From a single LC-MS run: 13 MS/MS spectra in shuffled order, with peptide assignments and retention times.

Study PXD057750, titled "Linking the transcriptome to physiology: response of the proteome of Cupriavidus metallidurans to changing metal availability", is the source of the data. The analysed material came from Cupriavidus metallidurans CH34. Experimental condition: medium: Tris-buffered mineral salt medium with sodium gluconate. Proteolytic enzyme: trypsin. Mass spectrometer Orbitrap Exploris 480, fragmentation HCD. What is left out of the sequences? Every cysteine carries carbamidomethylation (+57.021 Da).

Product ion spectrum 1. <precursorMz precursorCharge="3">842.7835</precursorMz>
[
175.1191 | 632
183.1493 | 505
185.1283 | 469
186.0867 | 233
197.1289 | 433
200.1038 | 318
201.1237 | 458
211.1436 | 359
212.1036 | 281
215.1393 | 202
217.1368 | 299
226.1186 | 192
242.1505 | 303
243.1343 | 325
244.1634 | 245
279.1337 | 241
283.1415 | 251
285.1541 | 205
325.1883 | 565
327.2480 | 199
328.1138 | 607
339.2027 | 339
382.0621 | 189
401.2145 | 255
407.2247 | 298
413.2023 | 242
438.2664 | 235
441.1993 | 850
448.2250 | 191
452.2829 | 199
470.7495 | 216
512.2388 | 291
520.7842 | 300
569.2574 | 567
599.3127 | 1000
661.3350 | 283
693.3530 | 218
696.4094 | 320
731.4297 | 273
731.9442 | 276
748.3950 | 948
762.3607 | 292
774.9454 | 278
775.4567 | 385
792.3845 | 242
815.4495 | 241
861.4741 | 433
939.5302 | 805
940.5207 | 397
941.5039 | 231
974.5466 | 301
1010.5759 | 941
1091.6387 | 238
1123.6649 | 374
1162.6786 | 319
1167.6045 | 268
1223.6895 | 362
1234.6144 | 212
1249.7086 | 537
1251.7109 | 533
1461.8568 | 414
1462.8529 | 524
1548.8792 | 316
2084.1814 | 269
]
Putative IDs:
1. [-17.0265]-QSELAGFYVSPIQIAGSVAHVTLR 0.99
Peak labels:
175.1191: y1
242.1505: LAG internal
328.1138: b3
339.2027: PIQ internal
413.2023: a4
441.1993: b4
512.2388: b5
569.2574: b6
696.4094: y6
731.4297: y14²⁺
774.9454: y15²⁺
939.5302: y9
1010.5759: y10
1123.6649: y11
1167.6045: b23-H2O²⁺
1251.7109: y12
1461.8568: y14
1462.8529: y14 iso1
1548.8792: y15
RT: 164.8 min

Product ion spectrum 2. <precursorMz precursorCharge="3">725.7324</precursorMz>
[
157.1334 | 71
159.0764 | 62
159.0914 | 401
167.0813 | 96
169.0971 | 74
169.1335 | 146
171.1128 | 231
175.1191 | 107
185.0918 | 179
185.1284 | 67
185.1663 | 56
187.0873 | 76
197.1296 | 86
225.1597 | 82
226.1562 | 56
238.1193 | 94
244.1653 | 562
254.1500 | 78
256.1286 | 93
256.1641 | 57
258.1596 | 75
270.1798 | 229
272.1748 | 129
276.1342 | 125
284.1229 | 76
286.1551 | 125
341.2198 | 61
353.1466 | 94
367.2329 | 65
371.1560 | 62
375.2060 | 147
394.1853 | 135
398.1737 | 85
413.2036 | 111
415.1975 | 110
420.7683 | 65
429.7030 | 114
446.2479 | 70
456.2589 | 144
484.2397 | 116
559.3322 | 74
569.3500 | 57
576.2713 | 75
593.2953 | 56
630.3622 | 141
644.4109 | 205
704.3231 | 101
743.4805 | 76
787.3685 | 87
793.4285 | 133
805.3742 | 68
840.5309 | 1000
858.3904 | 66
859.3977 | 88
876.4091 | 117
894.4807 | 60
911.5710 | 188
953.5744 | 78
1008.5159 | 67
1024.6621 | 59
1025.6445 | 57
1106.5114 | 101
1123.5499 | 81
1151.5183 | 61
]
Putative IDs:
1. PSIDYQTAFQLAPVGLVLSR 0.99
Peak labels:
167.0813: b2-H2O
175.1191: y1
185.0918: b2
254.1500: PVG internal
270.1798: a3
367.2329: PVGL internal
413.2036: b4
420.7683: y8²⁺
576.2713: b5
644.4109: y6
704.3231: b6
743.4805: y7
787.3685: b7-H2O
805.3742: b7
840.5309: y8
858.3904: b8-H2O
876.4091: b8
911.5710: y9
1024.6621: y10
RT: 151.1 min

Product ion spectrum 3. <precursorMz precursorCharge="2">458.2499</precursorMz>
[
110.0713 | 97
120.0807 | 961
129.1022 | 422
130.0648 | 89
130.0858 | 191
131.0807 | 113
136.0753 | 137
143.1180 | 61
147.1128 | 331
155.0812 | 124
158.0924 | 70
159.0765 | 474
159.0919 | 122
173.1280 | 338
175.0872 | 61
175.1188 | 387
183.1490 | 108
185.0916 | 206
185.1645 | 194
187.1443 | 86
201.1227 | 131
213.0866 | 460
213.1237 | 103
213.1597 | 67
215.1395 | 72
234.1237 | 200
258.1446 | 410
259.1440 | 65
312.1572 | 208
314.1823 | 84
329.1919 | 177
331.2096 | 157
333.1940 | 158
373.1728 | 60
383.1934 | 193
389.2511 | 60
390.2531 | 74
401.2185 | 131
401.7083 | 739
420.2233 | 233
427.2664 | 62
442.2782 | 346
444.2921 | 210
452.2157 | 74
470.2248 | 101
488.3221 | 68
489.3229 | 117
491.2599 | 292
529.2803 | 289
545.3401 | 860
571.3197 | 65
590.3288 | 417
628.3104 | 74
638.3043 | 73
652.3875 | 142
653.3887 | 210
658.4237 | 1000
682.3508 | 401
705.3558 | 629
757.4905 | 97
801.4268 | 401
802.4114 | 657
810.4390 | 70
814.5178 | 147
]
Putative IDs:
1. IPDVASWK 0.99
Peak labels:
129.1022: y1-H2O
130.0858: y1-NH3
147.1128: y1
159.0919: W immonium
183.1490: a2
258.1446: VAS internal
312.1572: PDV internal
333.1940: y2
373.1728: DVAS internal
383.1934: PDVA internal
401.7083: y7²⁺
420.2233: y3
470.2248: PDVAS internal
491.2599: y4
590.3288: y5
705.3558: y6
802.4114: y7
RT: 63.0 min

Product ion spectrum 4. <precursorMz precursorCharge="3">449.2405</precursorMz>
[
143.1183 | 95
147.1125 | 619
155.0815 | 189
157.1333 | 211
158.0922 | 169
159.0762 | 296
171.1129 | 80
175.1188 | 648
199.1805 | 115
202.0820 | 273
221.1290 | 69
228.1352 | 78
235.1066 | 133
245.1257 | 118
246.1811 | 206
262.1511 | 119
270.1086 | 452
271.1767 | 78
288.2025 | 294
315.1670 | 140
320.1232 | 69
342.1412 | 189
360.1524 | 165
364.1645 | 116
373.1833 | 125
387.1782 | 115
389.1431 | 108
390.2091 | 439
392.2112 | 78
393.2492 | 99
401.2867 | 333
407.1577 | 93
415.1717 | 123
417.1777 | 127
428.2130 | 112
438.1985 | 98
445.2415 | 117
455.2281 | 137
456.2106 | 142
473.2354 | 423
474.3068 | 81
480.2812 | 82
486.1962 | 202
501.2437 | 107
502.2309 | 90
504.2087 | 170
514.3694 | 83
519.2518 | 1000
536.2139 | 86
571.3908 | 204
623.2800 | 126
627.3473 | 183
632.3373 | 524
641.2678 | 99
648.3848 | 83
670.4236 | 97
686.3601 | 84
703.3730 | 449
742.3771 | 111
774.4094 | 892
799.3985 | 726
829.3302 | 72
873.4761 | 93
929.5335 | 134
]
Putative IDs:
1. SASNLVAAIEQSR 0.99
Peak labels:
143.1183: VA-CO internal
158.0922: y1-NH3
159.0762: b2
171.1129: VA internal
175.1188: y1
202.0820: SN internal
228.1352: NL internal
245.1257: y2-NH3
262.1511: y2
315.1670: SNL internal
342.1412: b4-H2O
360.1524: b4
373.1833: y3-NH3
390.2091: y3
445.2415: a5
455.2281: b5-H2O
456.2106: b5-NH3
473.2354: b5
501.2437: y4-H2O
519.2518: y4
632.3373: y5
703.3730: y6
774.4094: y7
873.4761: y8
RT: 78.9 min

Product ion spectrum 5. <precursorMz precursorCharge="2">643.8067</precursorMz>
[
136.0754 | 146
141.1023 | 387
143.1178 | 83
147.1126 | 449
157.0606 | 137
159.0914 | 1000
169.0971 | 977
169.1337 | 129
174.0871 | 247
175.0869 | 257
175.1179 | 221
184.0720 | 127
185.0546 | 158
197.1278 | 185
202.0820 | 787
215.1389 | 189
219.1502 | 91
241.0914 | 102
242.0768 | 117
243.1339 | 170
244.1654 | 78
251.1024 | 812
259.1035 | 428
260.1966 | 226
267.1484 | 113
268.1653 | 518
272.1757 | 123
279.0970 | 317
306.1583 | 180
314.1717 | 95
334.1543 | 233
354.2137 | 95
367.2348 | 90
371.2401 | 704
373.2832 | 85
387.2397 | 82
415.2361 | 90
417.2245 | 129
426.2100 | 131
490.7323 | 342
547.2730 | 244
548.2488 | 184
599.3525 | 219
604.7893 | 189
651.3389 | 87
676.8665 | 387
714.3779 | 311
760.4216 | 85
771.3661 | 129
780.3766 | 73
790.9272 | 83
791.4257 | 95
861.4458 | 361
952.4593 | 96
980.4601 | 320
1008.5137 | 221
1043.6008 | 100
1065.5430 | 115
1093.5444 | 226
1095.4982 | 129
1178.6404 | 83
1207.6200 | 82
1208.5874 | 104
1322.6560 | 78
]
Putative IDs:
1. DYFFDLDPVR 0.99
Peak labels:
136.0754: Y immonium
175.1179: y1
251.1024: a2
279.0970: b2
354.2137: y3-NH3
371.2401: y3
599.3525: y5
714.3779: y6
861.4458: y7
1008.5137: y8
RT: 122.7 min

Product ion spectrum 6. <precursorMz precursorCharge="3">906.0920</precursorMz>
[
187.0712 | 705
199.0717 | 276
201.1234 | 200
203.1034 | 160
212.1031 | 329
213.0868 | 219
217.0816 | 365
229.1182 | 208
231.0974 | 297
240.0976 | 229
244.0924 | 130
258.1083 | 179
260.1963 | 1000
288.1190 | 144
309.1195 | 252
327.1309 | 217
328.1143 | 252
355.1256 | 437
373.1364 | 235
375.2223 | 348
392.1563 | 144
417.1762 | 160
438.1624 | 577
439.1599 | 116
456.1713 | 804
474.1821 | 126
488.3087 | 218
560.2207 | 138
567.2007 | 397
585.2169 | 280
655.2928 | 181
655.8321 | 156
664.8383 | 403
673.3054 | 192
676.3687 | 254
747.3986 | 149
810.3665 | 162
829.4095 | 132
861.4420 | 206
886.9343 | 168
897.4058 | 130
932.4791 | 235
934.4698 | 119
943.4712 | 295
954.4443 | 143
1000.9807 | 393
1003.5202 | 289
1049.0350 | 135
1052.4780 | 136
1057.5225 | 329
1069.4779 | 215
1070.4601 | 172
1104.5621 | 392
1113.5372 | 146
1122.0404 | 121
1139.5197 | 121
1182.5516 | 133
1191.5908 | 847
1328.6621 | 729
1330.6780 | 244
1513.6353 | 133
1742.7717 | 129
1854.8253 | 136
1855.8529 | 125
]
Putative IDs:
1. EGADTELDLDDTIHSTAANAGMLDIK 0.99
Peak labels:
187.0712: b2
199.0717: DT-H2O internal
201.1234: LD-CO internal
203.1034: TE-CO internal
213.0868: TE-H2O internal
217.0816: DT internal
229.1182: LD internal
231.0974: TE internal
240.0976: b3-H2O
244.0924: GAD internal
258.1083: b3
260.1963: y2
288.1190: ADT internal
355.1256: b4-H2O
373.1364: b4
375.2223: y3
417.1762: GMLD internal
456.1713: b5-H2O
474.1821: b5
488.3087: y4
585.2169: b6-H2O
655.8321: y13-H2O²⁺
664.8383: y13²⁺
676.3687: y6
747.3986: y7
829.4095: y16²⁺
861.4420: y8
886.9343: y17²⁺
932.4791: y9
934.4698: y18-H2O²⁺
943.4712: y18²⁺
1000.9807: y19²⁺
1003.5202: y10
1057.5225: y20²⁺
1104.5621: y11
1113.5372: y21-NH3²⁺
1122.0404: y21²⁺
1191.5908: y12
1328.6621: y13
1855.8529: b18
RT: 113.0 min

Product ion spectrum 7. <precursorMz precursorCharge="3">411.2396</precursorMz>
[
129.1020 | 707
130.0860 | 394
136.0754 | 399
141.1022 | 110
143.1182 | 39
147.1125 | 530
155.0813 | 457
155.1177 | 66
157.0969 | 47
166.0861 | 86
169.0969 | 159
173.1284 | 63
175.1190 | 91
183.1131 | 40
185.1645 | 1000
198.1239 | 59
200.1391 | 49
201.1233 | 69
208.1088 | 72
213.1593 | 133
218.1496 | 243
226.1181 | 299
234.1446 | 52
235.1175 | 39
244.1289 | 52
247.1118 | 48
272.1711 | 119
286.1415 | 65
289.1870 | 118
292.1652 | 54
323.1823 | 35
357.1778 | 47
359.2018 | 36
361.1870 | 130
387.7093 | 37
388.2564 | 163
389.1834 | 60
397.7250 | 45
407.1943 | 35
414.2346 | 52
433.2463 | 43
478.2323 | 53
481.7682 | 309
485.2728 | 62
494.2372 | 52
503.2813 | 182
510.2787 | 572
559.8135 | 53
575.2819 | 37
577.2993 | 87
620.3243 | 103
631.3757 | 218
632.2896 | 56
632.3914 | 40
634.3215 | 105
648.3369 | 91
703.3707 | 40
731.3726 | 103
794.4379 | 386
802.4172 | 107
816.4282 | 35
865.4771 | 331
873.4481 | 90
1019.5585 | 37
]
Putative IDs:
1. LVGPAYKDVAAK 0.99
Peak labels:
129.1020: y1-H2O
130.0860: y1-NH3
136.0754: Y immonium
141.1022: PA-CO internal
147.1125: y1
155.0813: GP internal
157.0969: VG internal
169.0969: PA internal
185.1645: a2
200.1391: y2-H2O
201.1233: y2-NH3
213.1593: b2
218.1496: y2
226.1181: GPA internal
244.1289: KD internal
286.1415: DVA internal
289.1870: y3
292.1652: YK internal
357.1778: DVAA internal
388.2564: y4
389.1834: GPAY internal
397.7250: y7²⁺
407.1943: YKD internal
414.2346: KDVA internal
433.2463: y8²⁺
478.2323: AYKD internal
481.7682: y9²⁺
485.2728: y5-H2O
503.2813: y5
510.2787: y10²⁺
559.8135: y11²⁺
575.2819: PAYKD internal
631.3757: y6
794.4379: y7
865.4771: y8
1019.5585: y10
RT: 36.5 min

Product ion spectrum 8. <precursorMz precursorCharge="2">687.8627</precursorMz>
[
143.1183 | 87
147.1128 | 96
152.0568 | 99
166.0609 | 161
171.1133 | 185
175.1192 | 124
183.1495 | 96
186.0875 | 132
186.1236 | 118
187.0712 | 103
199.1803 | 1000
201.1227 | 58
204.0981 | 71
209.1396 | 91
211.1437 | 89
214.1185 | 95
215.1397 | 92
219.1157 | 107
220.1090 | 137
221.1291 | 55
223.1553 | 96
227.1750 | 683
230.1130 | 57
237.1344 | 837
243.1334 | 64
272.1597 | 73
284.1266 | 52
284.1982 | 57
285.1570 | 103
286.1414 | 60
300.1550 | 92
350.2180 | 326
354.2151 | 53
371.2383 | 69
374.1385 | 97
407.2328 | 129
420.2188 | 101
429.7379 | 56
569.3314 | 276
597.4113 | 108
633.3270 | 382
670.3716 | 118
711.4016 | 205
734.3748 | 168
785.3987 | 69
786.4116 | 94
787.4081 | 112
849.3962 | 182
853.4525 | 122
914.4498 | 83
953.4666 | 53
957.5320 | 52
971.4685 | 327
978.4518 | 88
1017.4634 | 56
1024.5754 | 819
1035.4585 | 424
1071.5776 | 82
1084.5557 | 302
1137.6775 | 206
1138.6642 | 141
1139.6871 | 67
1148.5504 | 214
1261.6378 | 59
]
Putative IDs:
1. LLLGEDTPEM[+15.9949]LK 0.99
Peak labels:
147.1128: y1
199.1803: a2
227.1750: b2
284.1982: LLG internal
300.1550: LGE internal
374.1385: PEM[+15.9949] internal
407.2328: y3
569.3314: y5-CH4SO
633.3270: y5
734.3748: y6
785.3987: y7-CH4SO
849.3962: y7
914.4498: y8-CH4SO
971.4685: y9-CH4SO
978.4518: y8
1017.4634: y9-H2O
1035.4585: y9
1084.5557: y10-CH4SO
1148.5504: y10
1261.6378: y11
RT: 80.4 min

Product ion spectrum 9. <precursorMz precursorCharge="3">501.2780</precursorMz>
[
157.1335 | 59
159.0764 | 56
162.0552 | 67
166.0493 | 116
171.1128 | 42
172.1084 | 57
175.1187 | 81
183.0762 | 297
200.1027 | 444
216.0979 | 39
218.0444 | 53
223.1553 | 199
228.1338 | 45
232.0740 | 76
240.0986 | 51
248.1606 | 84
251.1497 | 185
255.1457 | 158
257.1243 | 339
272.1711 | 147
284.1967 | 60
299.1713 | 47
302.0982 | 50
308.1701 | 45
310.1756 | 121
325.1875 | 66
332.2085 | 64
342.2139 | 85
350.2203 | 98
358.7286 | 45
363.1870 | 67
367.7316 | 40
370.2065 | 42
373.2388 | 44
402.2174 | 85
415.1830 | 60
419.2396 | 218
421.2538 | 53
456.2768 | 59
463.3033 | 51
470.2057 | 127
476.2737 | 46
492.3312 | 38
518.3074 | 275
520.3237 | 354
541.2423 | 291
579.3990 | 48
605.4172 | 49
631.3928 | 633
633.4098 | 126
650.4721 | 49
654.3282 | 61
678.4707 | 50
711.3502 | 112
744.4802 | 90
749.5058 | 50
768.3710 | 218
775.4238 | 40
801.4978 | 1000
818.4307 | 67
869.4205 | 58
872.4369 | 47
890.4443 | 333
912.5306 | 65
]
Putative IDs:
1. HIVLGLTGGIACYK 0.99
Peak labels:
216.0979: TGG internal
223.1553: a2
228.1338: GGI internal
251.1497: b2
284.1967: LGL internal
299.1713: GGIA internal
310.1756: y2
332.2085: b3-H2O
350.2203: b3
358.7286: b7-H2O²⁺
367.7316: b7²⁺
463.3033: b4
470.2057: y3
492.3312: a5
520.3237: b5
541.2423: y4
605.4172: a6
633.4098: b6
654.3282: y5
711.3502: y6
768.3710: y7
869.4205: y8
Probably mixed in: AQGILVFPR (2+), giving y1 175.1187, b2 200.1027, b3 257.1243, y2 272.1711, b4 370.2065, y3 419.2396, y4 518.3074, y5 631.3928, y6 744.4802, y7 801.4978
RT: 83.6 min

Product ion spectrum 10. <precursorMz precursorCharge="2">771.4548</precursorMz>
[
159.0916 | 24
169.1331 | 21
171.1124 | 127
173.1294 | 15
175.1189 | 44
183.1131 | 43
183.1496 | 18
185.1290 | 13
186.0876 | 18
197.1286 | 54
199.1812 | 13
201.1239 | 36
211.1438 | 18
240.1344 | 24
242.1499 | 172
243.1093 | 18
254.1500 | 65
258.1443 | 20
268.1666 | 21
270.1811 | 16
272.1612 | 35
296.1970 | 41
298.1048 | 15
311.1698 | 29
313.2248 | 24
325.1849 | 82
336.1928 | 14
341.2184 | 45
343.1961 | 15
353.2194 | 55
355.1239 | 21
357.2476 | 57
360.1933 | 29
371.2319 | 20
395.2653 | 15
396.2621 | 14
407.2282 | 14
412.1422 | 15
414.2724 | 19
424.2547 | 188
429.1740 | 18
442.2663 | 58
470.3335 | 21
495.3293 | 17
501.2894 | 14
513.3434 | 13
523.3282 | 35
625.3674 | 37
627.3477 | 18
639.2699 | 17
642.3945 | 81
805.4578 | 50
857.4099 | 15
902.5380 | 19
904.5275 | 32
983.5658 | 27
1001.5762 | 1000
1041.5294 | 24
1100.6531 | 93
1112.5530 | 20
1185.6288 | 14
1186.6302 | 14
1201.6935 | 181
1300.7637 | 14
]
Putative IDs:
1. GLAVTVPVYPGLLSR 0.99
Peak labels:
169.1331: VP-CO internal
171.1124: b2
173.1294: VT-CO internal
175.1189: y1
183.1131: VT-H2O internal
185.1290: LA internal
197.1286: VP internal
201.1239: VT internal
242.1499: b3
254.1500: AVT-H2O internal
268.1666: PGL internal
272.1612: AVT internal
296.1970: VPV internal
313.2248: a4
341.2184: b4
360.1933: PVY internal
371.2319: AVTV internal
414.2724: a5
424.2547: b5-H2O
442.2663: b5
501.2894: y9²⁺
523.3282: b6-H2O
625.3674: y6-NH3
627.3477: PVYPGL internal
642.3945: y6
805.4578: y7
904.5275: y8
983.5658: y9-H2O
1001.5762: y9
1100.6531: y10
1201.6935: y11
1300.7637: y12
RT: 126.2 min

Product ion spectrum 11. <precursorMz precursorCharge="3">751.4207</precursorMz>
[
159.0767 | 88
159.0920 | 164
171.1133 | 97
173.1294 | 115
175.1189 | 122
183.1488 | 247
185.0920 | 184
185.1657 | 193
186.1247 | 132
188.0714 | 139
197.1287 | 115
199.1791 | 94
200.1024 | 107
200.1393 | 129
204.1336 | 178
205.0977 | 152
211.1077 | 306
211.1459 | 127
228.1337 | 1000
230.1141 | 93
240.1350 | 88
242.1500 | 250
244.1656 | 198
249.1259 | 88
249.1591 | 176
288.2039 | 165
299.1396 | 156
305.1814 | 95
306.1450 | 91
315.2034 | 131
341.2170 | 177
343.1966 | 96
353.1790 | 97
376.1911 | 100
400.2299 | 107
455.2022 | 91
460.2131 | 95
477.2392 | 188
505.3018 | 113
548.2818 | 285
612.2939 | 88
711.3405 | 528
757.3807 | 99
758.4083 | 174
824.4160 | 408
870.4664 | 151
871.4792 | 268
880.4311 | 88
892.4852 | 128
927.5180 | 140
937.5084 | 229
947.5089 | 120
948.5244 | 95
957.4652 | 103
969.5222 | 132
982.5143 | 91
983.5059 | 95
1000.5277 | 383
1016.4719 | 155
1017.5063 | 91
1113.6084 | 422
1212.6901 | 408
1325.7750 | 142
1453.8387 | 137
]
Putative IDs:
1. VQLQTTQGAIVIELDAEKAPK 0.99
Peak labels:
200.1393: a2
211.1077: b2-NH3
228.1337: b2
242.1500: GAI internal
244.1656: y2
315.2034: y3
341.2170: b3
343.1966: LQT internal
758.4083: y7
871.4792: y8
892.4852: y17²⁺
947.5089: y18-H2O²⁺
969.5222: b18²⁺
982.5143: y9-H2O
983.5059: y9-NH3
1000.5277: y9
1113.6084: y10
1212.6901: y11
1325.7750: y12
1453.8387: y14
RT: 101.3 min

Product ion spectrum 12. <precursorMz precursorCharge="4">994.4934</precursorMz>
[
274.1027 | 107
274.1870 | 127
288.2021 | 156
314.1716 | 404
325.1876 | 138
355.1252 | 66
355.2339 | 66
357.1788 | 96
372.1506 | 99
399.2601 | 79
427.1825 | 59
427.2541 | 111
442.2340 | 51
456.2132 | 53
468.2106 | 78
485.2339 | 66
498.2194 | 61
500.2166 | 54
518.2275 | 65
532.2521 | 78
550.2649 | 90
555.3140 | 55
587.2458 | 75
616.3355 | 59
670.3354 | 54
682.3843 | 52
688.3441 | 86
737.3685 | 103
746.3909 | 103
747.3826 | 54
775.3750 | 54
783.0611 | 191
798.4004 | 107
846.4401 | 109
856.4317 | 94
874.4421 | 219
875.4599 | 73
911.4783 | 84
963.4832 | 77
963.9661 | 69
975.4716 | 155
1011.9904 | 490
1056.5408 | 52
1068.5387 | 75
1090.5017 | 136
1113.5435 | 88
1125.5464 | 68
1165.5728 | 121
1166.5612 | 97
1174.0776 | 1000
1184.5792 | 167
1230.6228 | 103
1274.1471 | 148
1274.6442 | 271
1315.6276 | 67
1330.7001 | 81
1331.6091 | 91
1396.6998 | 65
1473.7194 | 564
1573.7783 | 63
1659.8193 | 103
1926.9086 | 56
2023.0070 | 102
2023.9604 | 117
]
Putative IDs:
1. LAEIQDQISDAMLSIPNLPHESVPTGKDETENVEVR 0.99
Peak labels:
274.1027: SDA internal
274.1870: y2
314.1716: b3
325.1876: IPN internal
357.1788: IQD internal
372.1506: QDQ internal
399.2601: a4
427.2541: b4
485.2339: IQDQ internal
550.2649: PHESV internal
555.3140: b5
616.3355: y5
670.3354: b6
688.3441: PNLPHE internal
737.3685: y13²⁺
783.0611: y21³⁺
798.4004: b7
846.4401: y7
911.4783: b8
975.4716: y8
1011.9904: y18²⁺
1068.5387: y19²⁺
1090.5017: y9
1113.5435: b10
1125.5464: y20²⁺
1165.5728: y21-NH3²⁺
1166.5612: b11-H2O
1174.0776: y21²⁺
1184.5792: b11
1230.6228: y22²⁺
1274.1471: y23²⁺
1274.6442: y23²⁺ iso1
1315.6276: b12
1330.7001: y24²⁺
1473.7194: y13
1659.8193: y15
2023.0070: y18
RT: 127.6 min

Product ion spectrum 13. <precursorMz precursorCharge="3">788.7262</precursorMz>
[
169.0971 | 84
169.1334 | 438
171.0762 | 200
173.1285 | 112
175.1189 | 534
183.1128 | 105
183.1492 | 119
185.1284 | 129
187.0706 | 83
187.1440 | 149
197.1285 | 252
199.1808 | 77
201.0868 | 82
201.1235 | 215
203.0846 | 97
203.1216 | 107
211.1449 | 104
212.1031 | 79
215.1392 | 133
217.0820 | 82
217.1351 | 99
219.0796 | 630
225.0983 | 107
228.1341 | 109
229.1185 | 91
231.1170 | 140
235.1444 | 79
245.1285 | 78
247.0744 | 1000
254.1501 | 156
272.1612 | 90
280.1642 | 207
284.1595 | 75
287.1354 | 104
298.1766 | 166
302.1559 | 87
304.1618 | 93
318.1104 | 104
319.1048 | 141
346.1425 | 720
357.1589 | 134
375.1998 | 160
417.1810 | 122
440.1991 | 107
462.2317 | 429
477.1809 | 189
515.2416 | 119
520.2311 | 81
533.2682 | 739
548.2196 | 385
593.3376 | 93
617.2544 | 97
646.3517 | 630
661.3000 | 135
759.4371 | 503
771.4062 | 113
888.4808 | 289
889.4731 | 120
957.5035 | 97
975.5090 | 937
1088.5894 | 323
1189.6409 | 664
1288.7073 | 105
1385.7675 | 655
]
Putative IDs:
1. DMVMAISACPVTISEILASAER 0.99
Peak labels:
169.1334: PV-CO internal
173.1285: IS-CO internal
175.1189: y1
183.1128: IS-H2O internal
185.1284: AI internal
187.1440: TI-CO internal
197.1285: PV internal
201.0868: AE internal
201.1235: IS internal
203.0846: MA internal
203.1216: MV-CO internal
215.1392: TI internal
217.0820: SE internal
219.0796: a2
231.1170: MV internal
247.0744: b2
254.1501: AIS-H2O internal
272.1612: AIS internal
280.1642: PVT-H2O internal
287.1354: y2-NH3
298.1766: PVT internal
304.1618: y2
319.1048: SAC internal
346.1425: b3
357.1589: CPV internal
375.1998: y3
462.2317: y4
477.1809: b4
533.2682: y5
548.2196: b5
646.3517: y6
661.3000: b6
759.4371: y7
888.4808: y8
957.5035: y9-H2O
975.5090: y9
1088.5894: y10
1189.6409: y11
1288.7073: y12
1385.7675: y13
RT: 161.5 min